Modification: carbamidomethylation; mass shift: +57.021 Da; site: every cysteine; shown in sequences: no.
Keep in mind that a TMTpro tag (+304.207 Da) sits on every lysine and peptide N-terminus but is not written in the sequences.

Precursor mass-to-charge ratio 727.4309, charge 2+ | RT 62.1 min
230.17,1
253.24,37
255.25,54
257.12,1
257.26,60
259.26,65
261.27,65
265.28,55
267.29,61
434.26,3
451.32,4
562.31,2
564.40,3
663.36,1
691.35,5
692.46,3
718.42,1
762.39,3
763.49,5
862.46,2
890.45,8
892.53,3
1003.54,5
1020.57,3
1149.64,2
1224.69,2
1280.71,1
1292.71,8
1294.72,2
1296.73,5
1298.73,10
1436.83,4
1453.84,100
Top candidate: EQEAQIK
Confidence in the match: 0.90
Could also be: none
Modified residues: only the fixed ones
Formula: C51[13C]14H110N12[15N]4O20
Error: +2.7 ppm
Matched intensity: 25%
Bonds covered: 6 of 6
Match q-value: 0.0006
Precursor neutral mass: 1452.847 Da
Marked peaks: 434.26 (b1), 451.32 (y1), 562.31 (b2), 564.40 (y2), 663.36 (a3), 691.35 (b3), 692.46 (y3), 718.42 (p-H2O²⁺), 762.39 (b4), 763.49 (y4), 862.46 (a5), 890.45 (b5), 1003.54 (b6), 1453.84 (p)

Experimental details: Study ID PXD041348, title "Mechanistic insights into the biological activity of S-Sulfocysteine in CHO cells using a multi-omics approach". The sample was obtained from Cricetulus griseus. Digestion: trypsin. Source instrument: timsTOF Pro.